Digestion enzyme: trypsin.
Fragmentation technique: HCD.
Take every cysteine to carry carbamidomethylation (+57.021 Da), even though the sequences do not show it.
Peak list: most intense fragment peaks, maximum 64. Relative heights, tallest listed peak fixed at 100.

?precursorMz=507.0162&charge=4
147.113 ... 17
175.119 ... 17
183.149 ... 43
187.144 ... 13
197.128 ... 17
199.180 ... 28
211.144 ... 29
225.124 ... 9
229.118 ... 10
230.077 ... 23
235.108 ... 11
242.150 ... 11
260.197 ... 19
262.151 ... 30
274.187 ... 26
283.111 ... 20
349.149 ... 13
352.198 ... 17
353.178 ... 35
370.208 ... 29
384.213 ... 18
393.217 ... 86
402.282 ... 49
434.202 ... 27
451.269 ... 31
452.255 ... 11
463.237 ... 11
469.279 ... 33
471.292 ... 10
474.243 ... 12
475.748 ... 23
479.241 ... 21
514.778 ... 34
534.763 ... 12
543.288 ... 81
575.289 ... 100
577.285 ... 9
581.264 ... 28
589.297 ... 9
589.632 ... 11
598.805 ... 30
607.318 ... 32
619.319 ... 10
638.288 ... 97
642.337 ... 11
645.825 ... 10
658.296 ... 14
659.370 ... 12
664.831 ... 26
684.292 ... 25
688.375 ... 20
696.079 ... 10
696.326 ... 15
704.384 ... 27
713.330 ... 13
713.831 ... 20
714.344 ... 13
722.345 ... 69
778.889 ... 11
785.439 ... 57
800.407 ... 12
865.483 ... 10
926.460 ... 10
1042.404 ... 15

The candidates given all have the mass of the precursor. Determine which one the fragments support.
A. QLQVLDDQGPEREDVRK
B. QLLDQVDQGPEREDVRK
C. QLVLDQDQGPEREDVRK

QLQVLDDQGPEREDVRK (A). Matched b and y ions: 11 for A, 7 for B and 7 for C.

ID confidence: 99%
Fragment matches:
y1	147.113
y3	402.282
y8²⁺	514.778
y9²⁺	543.288
y10²⁺	607.318
y11²⁺	664.831
y12²⁺	722.345
y13²⁺	778.889
b2	242.150
b3	370.208
b4	469.279
y6-NH3²⁺	393.217
y10-NH3²⁺	598.805
y12-NH3²⁺	713.831
b2-NH3	225.124
b3-H2O	352.198
b3-NH3	353.178
b4-H2O	451.269
b4-NH3	452.255
internal LD	229.118